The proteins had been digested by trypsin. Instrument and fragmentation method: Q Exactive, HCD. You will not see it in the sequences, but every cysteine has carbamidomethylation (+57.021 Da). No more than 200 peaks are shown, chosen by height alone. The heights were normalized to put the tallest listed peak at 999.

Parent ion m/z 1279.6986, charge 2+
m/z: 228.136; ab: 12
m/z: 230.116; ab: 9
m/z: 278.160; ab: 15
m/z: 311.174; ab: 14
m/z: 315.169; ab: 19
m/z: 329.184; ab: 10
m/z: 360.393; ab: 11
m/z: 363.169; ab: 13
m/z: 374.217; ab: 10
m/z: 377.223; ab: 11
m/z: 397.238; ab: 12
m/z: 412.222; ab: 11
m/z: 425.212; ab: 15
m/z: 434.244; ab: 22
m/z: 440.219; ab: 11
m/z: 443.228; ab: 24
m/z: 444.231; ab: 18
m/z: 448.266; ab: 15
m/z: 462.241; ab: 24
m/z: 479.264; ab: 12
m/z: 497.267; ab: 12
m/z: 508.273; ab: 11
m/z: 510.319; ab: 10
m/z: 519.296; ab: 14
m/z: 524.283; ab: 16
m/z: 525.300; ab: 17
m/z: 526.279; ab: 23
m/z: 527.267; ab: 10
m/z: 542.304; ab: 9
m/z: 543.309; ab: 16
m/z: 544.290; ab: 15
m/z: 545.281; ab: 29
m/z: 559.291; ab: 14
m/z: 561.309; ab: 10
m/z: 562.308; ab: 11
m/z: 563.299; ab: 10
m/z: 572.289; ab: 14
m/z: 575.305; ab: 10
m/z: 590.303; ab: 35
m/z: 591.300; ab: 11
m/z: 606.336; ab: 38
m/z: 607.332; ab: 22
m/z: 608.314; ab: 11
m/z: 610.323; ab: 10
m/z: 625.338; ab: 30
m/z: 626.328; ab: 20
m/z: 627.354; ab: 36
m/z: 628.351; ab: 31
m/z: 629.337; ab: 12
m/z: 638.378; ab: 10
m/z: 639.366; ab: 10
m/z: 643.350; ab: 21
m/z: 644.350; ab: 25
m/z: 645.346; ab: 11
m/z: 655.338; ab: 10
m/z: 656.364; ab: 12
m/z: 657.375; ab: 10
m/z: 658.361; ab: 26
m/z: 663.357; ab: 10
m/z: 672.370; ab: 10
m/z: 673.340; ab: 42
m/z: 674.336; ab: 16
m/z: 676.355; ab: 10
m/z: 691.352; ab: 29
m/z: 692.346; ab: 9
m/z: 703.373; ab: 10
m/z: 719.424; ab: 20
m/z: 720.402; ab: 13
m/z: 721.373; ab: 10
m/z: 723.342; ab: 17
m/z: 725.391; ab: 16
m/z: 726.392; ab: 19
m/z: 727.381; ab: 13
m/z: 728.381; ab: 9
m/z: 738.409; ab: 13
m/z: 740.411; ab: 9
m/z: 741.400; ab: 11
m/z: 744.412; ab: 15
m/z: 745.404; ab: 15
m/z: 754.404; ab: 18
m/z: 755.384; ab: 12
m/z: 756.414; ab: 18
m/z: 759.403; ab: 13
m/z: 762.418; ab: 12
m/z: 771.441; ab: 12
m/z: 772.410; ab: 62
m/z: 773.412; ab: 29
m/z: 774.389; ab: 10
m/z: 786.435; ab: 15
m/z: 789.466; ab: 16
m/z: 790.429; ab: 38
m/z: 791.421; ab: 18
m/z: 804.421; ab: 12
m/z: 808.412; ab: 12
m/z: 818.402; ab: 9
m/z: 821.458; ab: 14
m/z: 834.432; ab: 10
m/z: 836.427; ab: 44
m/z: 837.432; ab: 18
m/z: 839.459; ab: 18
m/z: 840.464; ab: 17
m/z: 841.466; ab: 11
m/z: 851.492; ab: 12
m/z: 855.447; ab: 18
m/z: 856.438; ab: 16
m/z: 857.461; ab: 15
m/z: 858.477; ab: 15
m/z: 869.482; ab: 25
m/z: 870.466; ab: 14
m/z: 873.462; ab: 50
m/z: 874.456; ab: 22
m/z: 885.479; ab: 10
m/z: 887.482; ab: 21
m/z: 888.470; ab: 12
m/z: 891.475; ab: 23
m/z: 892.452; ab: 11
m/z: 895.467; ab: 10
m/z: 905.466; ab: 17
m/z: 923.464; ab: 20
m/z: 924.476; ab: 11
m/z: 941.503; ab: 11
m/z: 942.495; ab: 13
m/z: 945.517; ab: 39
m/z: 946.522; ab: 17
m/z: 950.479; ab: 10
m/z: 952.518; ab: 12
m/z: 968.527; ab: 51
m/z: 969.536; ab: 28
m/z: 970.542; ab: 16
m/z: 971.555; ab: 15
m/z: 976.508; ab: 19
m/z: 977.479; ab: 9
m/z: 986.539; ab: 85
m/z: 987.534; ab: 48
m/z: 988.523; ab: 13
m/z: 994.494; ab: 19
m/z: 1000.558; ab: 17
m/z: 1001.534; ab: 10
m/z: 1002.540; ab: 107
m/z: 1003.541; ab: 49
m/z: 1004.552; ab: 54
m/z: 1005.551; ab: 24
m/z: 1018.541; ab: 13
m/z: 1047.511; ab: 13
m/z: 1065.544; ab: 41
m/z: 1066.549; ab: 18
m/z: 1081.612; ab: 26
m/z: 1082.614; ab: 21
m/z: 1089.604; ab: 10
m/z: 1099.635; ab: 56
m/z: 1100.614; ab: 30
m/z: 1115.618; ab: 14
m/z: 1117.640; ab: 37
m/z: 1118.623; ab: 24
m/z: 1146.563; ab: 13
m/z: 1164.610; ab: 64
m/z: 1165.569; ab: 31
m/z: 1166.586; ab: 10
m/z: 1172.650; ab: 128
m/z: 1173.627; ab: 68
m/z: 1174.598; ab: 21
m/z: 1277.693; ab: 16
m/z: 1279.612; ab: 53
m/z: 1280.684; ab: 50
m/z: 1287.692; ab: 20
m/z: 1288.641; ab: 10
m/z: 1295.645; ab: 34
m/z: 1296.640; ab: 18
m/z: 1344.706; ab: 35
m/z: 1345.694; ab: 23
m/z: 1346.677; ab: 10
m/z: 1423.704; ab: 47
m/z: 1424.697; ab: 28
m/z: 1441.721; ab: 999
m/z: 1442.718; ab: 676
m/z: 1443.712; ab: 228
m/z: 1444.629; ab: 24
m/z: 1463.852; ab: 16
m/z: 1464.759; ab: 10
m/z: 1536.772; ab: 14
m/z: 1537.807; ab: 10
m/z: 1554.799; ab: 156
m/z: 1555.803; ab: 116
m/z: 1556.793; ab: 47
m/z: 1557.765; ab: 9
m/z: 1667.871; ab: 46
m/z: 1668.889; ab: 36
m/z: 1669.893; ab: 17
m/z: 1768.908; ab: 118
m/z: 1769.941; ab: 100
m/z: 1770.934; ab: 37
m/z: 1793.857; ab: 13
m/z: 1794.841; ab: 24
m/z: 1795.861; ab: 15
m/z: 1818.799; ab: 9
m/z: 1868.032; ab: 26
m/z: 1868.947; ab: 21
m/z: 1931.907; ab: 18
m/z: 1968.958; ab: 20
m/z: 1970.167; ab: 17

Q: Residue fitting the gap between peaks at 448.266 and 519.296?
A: Observed difference: 71.030. Matching residue: alanine (A). Residue mass: 71.037.

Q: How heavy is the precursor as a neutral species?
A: In daltons, 2557.383, from (m/z − 1.00728) × 2.

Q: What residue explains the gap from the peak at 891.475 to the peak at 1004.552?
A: Observed 113.077, residue mass 113.084, matched to leucine or isoleucine (L/I).

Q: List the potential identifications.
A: FTGGVQTVTLIPGDGIGPEISAAVMK
Match confidence: secure, 99%
Also possible: none

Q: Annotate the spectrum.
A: y2 278.160, y3 377.223, y4 448.266, y5 519.296, y6 606.336, y7 719.424, y9 945.517, y10 1002.540, y11 1115.618, y12 1172.650, y13 1287.692, y13++ 644.350, y14 1344.706, y15 1441.721, y15++ 721.373, y16 1554.799, y19 1868.032, b4 363.169, b5 462.241, b6 590.303, b7 691.352, b8 790.429, b9 891.475, b10 1004.552, b11 1117.640, y16-NH3 1537.807, y22-H2O++ 1089.604, y23-NH3++ 1118.623, b6-H2O 572.289, b7-H2O 673.340, b8-H2O 772.410, b9-H2O 873.462, b10-H2O 986.539, b11-H2O 1099.635, b11-NH3 1100.614, a5 434.244, a6 562.308, a7 663.357, a8 762.418, int. VQ 228.136, int. QT 230.116, int. VQT-H2O 311.174, int. TGGV 315.169, int. VQT 329.184, int. PGDGI 440.219, b8-H2O isotope 773.412, y9 isotope 946.522, b10-H2O isotope 987.534, y10 isotope 1003.541, b10 isotope 1005.551, y15 isotope 1442.718, y15 2nd isotope 1443.712, y16 isotope 1555.803

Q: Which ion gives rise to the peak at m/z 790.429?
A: Assignment for m/z 790.429: b8, i.e. the first 8 residues (FTGGVQTV), charge 1+.

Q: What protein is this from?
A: Isocitrate dehydrogenase [NAD] subunit alpha, mitochondrial (IDH3A, P50213), residues 27 to 52.

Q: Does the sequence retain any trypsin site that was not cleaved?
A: None were missed.

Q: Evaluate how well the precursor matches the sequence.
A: Expected m/z 1279.6804; deviation +14.3 ppm.